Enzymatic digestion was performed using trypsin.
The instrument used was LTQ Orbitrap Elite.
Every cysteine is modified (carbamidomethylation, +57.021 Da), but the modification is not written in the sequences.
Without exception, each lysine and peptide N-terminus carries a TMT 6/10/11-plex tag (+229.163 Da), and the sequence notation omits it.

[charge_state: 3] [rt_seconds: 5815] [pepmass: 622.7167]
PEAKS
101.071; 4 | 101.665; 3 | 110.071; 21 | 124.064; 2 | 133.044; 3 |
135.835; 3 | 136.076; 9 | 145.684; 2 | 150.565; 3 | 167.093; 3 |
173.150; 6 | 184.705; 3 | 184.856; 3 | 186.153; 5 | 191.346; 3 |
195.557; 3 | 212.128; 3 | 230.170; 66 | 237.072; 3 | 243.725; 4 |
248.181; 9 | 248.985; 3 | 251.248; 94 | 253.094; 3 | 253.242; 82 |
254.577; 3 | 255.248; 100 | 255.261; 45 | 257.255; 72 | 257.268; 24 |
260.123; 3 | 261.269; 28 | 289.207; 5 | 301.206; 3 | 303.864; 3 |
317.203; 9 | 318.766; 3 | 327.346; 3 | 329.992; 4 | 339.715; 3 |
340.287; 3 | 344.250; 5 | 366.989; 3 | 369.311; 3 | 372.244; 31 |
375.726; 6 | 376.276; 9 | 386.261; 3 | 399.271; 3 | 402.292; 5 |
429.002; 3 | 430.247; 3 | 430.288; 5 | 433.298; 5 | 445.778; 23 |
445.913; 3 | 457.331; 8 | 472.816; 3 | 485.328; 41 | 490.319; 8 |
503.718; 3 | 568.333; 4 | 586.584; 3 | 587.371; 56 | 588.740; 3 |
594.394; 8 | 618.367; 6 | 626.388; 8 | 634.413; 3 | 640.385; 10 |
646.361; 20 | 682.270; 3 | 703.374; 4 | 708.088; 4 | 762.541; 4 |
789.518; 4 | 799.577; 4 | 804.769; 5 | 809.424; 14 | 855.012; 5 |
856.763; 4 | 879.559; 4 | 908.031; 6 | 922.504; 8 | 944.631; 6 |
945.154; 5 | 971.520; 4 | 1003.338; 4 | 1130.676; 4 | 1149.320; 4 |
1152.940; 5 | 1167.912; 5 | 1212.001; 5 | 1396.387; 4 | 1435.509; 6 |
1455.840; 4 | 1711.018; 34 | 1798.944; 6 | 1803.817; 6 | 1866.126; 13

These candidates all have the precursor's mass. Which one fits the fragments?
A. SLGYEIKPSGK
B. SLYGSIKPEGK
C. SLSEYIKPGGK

Candidate C. b and y ions matched: 4 for A, 4 for B and 12 for C.

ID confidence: very high
Annotation:
immonium Y 136.076
intact tag 230.170
a1 289.207
b1 317.203
y1 376.276
a2 402.292
b2 430.288
y2 433.298
y5++ 472.816
y3 490.319
y4 587.371
a4 618.367
b7++ 640.385
b4 646.361
b5 809.424
b6 922.504
y5 944.631
parent 1866.126